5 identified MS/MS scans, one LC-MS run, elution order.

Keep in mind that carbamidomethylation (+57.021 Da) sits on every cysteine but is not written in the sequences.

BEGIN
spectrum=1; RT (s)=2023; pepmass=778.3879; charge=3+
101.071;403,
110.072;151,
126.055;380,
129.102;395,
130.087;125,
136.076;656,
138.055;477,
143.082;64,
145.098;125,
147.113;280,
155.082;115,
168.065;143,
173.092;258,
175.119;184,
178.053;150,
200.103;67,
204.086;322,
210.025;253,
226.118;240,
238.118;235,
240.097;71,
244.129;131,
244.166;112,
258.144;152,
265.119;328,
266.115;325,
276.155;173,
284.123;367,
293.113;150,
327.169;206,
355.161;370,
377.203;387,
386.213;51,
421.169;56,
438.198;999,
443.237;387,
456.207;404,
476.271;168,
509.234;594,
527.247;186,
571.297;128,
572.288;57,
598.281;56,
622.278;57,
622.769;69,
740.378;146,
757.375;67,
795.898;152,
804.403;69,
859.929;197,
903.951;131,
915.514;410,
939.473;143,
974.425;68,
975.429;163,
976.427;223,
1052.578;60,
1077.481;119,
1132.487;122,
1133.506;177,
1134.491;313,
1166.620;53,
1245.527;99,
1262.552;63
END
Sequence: (-17.03)-QTAATAAQQGGQANHPTAAVVTEK 0.99
PTMs: cyclisation to pyroglutamate on the N-terminus
Elemental formula: C97H157N31O36
Mass error: +0.5 ppm
Protein: Signal transducer and activator of transcription 3 (STAT3, P40763)
Protein's organism: Homo sapiens
Explained peaks:
- b5-H2O+, 438.198
- b6-H2O+, 509.234
- y9+, 915.514
- b5+, 456.207
- imm(Q), 101.071
- y1-H2O+, 129.102
- y3+, 377.203
- b4+, 355.161
- b3+, 284.123
- b3-H2O+, 266.115
- y1+, 147.113
- TA internal, 173.092
- TAA-H2O internal, 226.118
- a4+, 327.169
- y17-NH3++, 859.929
- b6+, 527.247
- y2+, 276.155
- y4+, 476.271
- y16-NH3++, 795.898
- y2-H2O+, 258.144
- imm(H), 110.072
- y15++, 740.378
- y19++, 939.473
- TAA internal, 244.129
- y18++, 903.951
- y1-NH3+, 130.087
- TA-CO internal, 145.098
- TA-H2O internal, 155.082
- y16++, 804.403
- AQ internal, 200.103
- AA internal, 143.082
- y10+, 1052.578
- b7+, 598.281
- y11+, 1166.620

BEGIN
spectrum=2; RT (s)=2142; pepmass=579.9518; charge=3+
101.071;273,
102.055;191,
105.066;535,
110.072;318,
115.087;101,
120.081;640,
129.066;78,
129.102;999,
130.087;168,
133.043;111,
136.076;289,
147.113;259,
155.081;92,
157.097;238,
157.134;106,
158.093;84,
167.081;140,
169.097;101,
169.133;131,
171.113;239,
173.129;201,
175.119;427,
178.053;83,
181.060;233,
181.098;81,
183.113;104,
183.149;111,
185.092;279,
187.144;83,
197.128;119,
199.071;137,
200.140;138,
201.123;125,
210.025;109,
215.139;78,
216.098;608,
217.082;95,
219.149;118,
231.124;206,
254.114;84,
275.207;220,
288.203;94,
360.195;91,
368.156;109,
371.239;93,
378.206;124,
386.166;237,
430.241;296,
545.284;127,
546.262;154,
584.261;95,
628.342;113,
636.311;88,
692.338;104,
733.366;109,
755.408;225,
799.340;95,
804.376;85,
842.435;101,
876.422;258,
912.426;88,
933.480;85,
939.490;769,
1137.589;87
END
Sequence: SQPSSNPTPSPLDASPR 0.90
PTMs: none
Elemental formula: C72H116N22O28
Mass error: +0.4 ppm
Protein: 1-phosphatidylinositol 4,5-bisphosphate phosphodiesterase beta-3 (PLCB3, Q01970)
Protein's organism: Homo sapiens
Explained peaks:
- y9+, 939.490
- b2+, 216.098
- y1+, 175.119
- y4+, 430.241
- imm(Q), 101.071
- PSSN internal, 386.166
- y7+, 755.408
- b2-NH3+, 199.071
- y7++, 378.206
- y8+, 842.435
- y11+, 1137.589
- y1-NH3+, 158.093

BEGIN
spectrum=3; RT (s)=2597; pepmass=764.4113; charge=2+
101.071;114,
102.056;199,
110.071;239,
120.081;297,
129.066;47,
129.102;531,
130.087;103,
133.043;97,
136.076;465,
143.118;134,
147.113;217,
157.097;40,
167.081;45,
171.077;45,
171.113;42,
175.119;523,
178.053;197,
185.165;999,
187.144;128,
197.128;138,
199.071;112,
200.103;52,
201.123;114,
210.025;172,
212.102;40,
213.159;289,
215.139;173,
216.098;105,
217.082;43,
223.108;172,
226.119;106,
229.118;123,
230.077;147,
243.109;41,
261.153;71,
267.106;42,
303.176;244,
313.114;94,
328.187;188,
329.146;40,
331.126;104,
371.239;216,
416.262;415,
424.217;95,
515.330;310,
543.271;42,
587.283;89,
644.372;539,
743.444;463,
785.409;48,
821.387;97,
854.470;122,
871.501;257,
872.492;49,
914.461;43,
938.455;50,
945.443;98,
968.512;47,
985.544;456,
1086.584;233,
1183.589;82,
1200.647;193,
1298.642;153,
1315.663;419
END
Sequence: LVDNTNQVEVLQR 0.99
PTMs: none
Elemental formula: C64H110N20O23
Mass error: +1.8 ppm
Explained peaks:
- a2+, 185.165
- y5+, 644.372
- y1+, 175.119
- y6+, 743.444
- y8+, 985.544
- y11+, 1315.663
- y3+, 416.262
- y4+, 515.330
- b2+, 213.159
- y7+, 871.501
- y2+, 303.176
- y9+, 1086.584
- imm(E), 102.056
- y10+, 1200.647
- b3+, 328.187
- y11-NH3+, 1298.642
- DN internal, 230.077
- VE internal, 229.118
- y7-NH3+, 854.470
- VE-CO internal, 201.123
- imm(Q), 101.071
- NT internal, 216.098
- DNT internal, 331.126
- b4-H2O+, 424.217
- DNT-H2O internal, 313.114
- y8-NH3+, 968.512
- b5+, 543.271
- NQ internal, 243.109
- VDN internal, 329.146

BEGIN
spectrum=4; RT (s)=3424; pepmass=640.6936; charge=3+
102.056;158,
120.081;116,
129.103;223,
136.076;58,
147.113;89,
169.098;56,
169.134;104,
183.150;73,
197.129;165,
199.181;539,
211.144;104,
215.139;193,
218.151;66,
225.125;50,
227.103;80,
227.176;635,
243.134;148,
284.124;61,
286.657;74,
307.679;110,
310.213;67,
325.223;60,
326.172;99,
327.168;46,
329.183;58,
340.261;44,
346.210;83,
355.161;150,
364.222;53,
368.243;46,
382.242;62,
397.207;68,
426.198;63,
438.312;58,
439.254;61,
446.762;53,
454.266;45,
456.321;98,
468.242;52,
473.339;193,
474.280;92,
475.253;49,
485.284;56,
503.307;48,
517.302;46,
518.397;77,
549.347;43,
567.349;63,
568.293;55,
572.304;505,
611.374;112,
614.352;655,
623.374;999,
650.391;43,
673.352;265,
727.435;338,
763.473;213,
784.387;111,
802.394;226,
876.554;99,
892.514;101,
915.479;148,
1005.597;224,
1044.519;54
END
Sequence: LPVKPVEIEIETPEQAK 0.99
PTMs: none
Elemental formula: C87H146N20O28
Mass error: -1.3 ppm
Protein: DNA repair protein complementing XP-C cells (XPC, Q01831)
Protein's organism: Homo sapiens
Explained peaks:
- y5+, 572.304
- y6+, 673.352
- y7+, 802.394
- b9+, 1005.597
- y1-H2O+, 129.103
- b7+, 763.473
- imm(E), 102.056
- PEQ internal, 355.161
- y8+, 915.479
- y7-H2O+, 784.387
- b2+, 211.144
- b8+, 876.554
- PVE internal, 326.172
- y1+, 147.113
- y3+, 346.210
- y5++, 286.657
- a2+, 183.150
- b3+, 310.213
- y2+, 218.151
- PEQA internal, 426.198
- b7++, 382.242
- PVEI internal, 439.254
- PVK internal, 325.223
- y3-NH3+, 329.183
- b4+, 438.312
- y9+, 1044.519
- y4+, 475.253
- b9++, 503.307
- KPVE internal, 454.266
- PVKPVE internal, 650.391

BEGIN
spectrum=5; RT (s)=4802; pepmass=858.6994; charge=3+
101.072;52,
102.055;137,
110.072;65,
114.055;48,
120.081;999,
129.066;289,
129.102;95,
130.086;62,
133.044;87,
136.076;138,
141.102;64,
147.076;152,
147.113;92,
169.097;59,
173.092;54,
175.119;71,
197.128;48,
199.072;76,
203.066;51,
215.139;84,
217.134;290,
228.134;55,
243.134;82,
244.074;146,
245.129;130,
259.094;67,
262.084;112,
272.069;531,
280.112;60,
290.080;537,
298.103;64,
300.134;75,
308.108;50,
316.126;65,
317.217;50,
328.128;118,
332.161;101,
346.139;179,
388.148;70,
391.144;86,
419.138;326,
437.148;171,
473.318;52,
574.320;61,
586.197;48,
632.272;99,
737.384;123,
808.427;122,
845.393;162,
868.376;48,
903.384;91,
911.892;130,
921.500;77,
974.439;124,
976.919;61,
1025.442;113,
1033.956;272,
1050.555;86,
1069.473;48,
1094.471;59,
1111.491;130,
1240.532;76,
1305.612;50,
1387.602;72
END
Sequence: ECFAPFSGGSFFEHEGRPLCEN 0.99
PTMs: only the fixed ones
Elemental formula: C113H156N30O36S2
Mass error: +0.9 ppm
Protein: Transforming growth factor beta-1-induced transcript 1 protein (TGFB1I1, O43294)
Protein's organism: Homo sapiens
Explained peaks:
- imm(F), 120.081
- b2+, 290.080
- b2-H2O+, 272.069
- b3-H2O+, 419.138
- PF-CO internal, 217.134
- y18++, 1033.956
- b3+, 437.148
- y7+, 845.393
- a1+, 102.055
- PF internal, 245.129
- y16++, 911.892
- y9+, 1111.491
- y8+, 974.439
- y18-NH3++, 1025.442
- a2+, 262.084
- PFS internal, 332.161
- y5+, 632.272
- y16-NH3++, 903.384
- imm(C(cam)), 133.044
- y10+, 1240.532
- y11+, 1387.602
- imm(H), 110.072
- AP-CO internal, 141.102
- y17-NH3++, 976.919
- CF-CO internal, 280.112
- y9-NH3+, 1094.471
- AP internal, 169.097
- CF internal, 308.108
- y19++, 1069.473
- y15++, 868.376

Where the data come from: organism=Homo sapiens. Recorded for this sample: material: colon tissue; method: LC-MS/MS, Q Exactive HF. Fragmentation used: HCD.